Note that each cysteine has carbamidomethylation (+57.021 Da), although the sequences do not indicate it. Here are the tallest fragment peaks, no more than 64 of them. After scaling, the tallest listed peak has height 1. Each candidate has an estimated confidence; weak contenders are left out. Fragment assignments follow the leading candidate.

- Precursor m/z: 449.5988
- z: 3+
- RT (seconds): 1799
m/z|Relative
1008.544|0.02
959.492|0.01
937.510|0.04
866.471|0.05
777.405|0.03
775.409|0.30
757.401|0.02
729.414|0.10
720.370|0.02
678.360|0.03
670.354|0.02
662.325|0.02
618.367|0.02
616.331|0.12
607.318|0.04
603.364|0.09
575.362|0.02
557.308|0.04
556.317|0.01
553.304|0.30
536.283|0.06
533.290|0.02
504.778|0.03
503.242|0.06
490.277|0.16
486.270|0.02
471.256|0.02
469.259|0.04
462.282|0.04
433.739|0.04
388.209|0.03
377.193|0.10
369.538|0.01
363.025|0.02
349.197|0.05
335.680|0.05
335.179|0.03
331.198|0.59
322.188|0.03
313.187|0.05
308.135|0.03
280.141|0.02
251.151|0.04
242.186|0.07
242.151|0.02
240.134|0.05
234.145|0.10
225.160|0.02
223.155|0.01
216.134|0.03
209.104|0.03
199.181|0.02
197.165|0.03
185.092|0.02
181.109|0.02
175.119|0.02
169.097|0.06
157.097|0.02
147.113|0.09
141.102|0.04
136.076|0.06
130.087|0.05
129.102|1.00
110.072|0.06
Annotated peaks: 147.113 y(1) | 234.145 y(2) | 331.198 y(3) | 503.242 y(5) | 616.331 y(6) | 729.414 y(7) | 866.471 y(8) | 433.739 y(8)(2+) | 937.510 y(9) | 469.259 y(9)(2+) | 1008.544 y(10) | 504.778 y(10)(2+) | 553.304 y(11)(2+) | 242.186 b(2) | 618.367 b(6) | 129.102 y(1)-H2O | 130.087 y(1)-NH3 | 216.134 y(2)-H2O | 313.187 y(3)-H2O | 157.097 y(3)-H2O(2+) | 225.160 b(2)-NH3 | 141.102 int PA-CO | 169.097 int PA | 181.109 int AH-CO | 185.092 int PS | 209.104 int AH | 223.155 int HL-CO | 240.134 int PAA | 251.151 int HL | 280.141 int AAH | 322.188 int AHL | 377.193 int PAAH | 490.277 int PAAHL | 603.364 int PAAHLI | 110.072 immonium H
Proposed peptides: {"LKPAAHLIGDPSK": "99%"}
Modified residues: none | Error: +2.1 ppm | Intensity explained: 77% | Protein match: Lymphotoxin-alpha (LTA, P01374) | Taxon: Homo sapiens | Observed mass: 1345.775 Da

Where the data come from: Sample organism: Homo sapiens. Spectra were acquired by HCD fragmentation.